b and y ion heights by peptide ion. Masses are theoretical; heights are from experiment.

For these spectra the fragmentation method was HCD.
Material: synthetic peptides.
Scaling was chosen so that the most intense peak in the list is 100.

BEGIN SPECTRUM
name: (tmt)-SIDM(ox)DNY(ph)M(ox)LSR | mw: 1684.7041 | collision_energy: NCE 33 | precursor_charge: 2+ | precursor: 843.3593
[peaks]
[175.1190,27] y1
[262.1510,16] y2
[317.2022,32] b1
[375.2350,8] y3
[430.2863,23] b2
[545.3132,100] b3
[692.3486,5] b4
[765.3001,3] y5
[807.3756,28] b5
[879.3430,24] y6
[921.4185,5] b6
[994.3700,4] y7
[1141.4054,11] y8
[1164.4481,3] b7
[1256.4324,5] y9
[1311.4835,2] b8
END SPECTRUM

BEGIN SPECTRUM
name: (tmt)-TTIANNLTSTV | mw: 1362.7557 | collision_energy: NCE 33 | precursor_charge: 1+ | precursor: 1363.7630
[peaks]
[331.2179,23] b1
[432.2656,59] b2
[545.3496,81] b3
[616.3867,65] b4
[730.4297,53] b5
[844.4726,100] b6
[957.5566,82] b7
[1058.6044,52] b8
[1145.6364,19] b9
[1246.6841,16] b10
END SPECTRUM

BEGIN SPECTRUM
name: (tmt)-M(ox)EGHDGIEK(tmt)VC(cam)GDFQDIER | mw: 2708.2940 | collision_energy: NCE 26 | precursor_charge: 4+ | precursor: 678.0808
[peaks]
[175.1190,57] y1
[304.1616,14] y2
[350.6679,42] b4²⁺
[404.2034,5] y6²⁺
[408.1814,76] b5²⁺
[417.2456,74] y3
[436.6921,80] b6²⁺
[491.2587,30] b9³⁺
[493.2342,9] b7²⁺
[506.2482,23] b2
[524.2815,16] b10³⁺
[532.2725,31] y4
[557.7554,13] b8²⁺
[563.2697,44] b3
[570.2429,3] y9²⁺
[577.6251,4] b11³⁺
[613.3154,4] y13³⁺
[634.9745,17] b13³⁺
[660.3311,23] y5
[683.9973,3] b14³⁺
[700.3286,6] b4
[716.3511,7] y16³⁺
[735.3583,6] y17³⁺
[736.3844,6] b9²⁺
[765.0258,6] b16³⁺
[785.9186,2] b10²⁺
[798.4061,48] y11²⁺
[807.3995,72] y6
[815.3555,4] b5
[862.9274,100] y12²⁺
[872.3770,4] b6
[919.4694,31] y13²⁺
[922.4265,15] y7
[947.9802,97] y14²⁺
[951.9581,4] b13²⁺
[979.4479,51] y8
[1005.4937,81] y15²⁺
[1139.4786,59] y9
[1203.5771,10] b17²⁺
[1238.5470,27] y10
END SPECTRUM